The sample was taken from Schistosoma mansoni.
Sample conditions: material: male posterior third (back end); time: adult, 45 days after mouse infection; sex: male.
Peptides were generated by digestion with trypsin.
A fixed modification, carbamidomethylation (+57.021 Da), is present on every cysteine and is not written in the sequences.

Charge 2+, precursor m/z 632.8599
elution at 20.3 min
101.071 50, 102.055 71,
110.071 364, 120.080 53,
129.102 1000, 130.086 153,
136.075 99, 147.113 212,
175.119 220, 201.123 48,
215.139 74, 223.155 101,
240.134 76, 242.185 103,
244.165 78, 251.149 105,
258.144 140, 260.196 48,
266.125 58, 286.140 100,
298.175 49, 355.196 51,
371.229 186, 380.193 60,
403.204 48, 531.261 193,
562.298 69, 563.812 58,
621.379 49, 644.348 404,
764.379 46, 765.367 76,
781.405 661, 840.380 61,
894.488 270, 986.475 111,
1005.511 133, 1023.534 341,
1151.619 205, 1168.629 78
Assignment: LKELHLQNNR - 0.99
Modified residues: none | Molecular formula: C54H93N19O16 | Theoretical neutral mass: 1263.7048 Da | Error: +0.4 ppm | Intensity explained: 61% | Cleavages seen: 8 of 9 | From protein: Ras suppressor protein 1 (A0A5K4FEG8) | Location: 186-195 | Order not fixed by the main ion series: none
Explained peaks: 175.12 -> y1, 403.20 -> y3, 531.26 -> y4, 644.35 -> y5, 781.41 -> y6, 894.49 -> y7, 1023.53 -> y8, 1151.62 -> y9, 242.19 -> b2, 371.23 -> b3, 621.38 -> b5, 764.38 -> y6-NH3, 1005.51 -> y8-H2O, 223.16 -> internal LH-CO, 240.13 -> internal KE-H2O, 251.15 -> internal LH, 258.14 -> internal KE, 380.19 -> internal ELH, 101.07 -> imm(Q), 102.06 -> imm(E), 110.07 -> imm(H)